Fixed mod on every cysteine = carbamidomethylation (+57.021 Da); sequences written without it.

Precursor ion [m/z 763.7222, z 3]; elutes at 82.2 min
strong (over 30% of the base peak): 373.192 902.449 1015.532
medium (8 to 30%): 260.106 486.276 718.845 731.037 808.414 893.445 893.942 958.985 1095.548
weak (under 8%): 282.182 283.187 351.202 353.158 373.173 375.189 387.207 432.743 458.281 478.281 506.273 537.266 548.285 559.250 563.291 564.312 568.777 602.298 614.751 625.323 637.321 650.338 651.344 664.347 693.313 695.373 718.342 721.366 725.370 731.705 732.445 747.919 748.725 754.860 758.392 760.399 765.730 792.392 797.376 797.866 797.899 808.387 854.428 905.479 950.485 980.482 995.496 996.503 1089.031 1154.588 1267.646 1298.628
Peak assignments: 650.338 [y(6)], 721.366 [y(7)], 808.414 [y(8)], 1298.628 [y(13)], 718.342 [y(14)²⁺], 797.376 [y(16)²⁺], 902.449 [y(18)²⁺], 958.985 [y(19)²⁺], 1015.532 [y(20)²⁺], 1095.548 [y(21)²⁺], 260.106 [b(2)], 373.192 [b(3)], 486.276 [b(4)], 893.445 [y(18)-H2O²⁺], 893.942 [y(18)-NH3²⁺], 950.485 [y(19)-NH3²⁺], 458.281 [a(4)], 353.158 [int(SAHG)], 387.207 [int(CLI)], 506.273 [int(PISAH)], 563.291 [int(PISAHG)]
Peptide matches:
* VCLIPISAHGTNFASAIMAGMK (90%)
Molecular formula: C100H165N27O28S3
Calculated mass: 2288.1480 Da
Precursor mass error: -1.4 ppm
Bonds covered: 10 of 21
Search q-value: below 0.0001
Observed mass: 2288.145 Da

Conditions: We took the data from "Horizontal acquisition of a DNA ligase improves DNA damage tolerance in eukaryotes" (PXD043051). Source species: Adineta vaga. The sample: material: whole animal soluble protein extract. Protein digestion was performed with trypsin. These spectra were measured on timsTOF Pro.